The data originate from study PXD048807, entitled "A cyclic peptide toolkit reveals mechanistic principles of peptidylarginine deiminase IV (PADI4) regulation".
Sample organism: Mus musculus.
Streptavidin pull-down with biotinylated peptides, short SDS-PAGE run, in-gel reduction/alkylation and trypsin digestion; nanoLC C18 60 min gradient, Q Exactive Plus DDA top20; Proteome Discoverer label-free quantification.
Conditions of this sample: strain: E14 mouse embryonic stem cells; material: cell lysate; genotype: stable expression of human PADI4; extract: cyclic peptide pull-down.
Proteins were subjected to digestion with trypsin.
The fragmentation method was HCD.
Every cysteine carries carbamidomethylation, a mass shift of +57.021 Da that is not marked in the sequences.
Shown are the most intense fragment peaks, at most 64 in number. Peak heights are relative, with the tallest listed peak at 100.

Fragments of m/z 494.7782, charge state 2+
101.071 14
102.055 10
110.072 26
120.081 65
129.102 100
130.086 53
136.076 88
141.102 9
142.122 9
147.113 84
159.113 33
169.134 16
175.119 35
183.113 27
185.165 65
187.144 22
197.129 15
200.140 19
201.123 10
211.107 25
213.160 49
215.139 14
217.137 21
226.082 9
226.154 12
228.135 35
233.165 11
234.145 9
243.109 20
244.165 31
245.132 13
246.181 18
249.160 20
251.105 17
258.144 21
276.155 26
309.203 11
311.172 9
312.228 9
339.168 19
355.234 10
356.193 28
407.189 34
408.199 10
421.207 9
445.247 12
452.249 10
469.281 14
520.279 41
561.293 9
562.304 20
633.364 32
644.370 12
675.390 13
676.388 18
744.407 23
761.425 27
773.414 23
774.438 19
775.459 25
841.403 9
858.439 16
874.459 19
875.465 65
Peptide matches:
* INQLLMEK [0.99]
Modified residues: none
Theoretical neutral mass: 987.5423 Da
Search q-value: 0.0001
Species: Mus musculus
Observed mass: 987.542 Da
Marked peaks:
147.11 y1
276.16 y2
520.28 y4
633.36 y5
761.43 y6
875.47 y7
228.14 b2
356.19 b3
469.28 b4
129.10 y1-H2O
130.09 y1-NH3
258.14 y2-H2O
858.44 y7-NH3
211.11 b2-NH3
339.17 b3-NH3
452.25 b4-NH3
200.14 a2
355.23 QLL internal
101.07 Imm-Q
102.06 Imm-E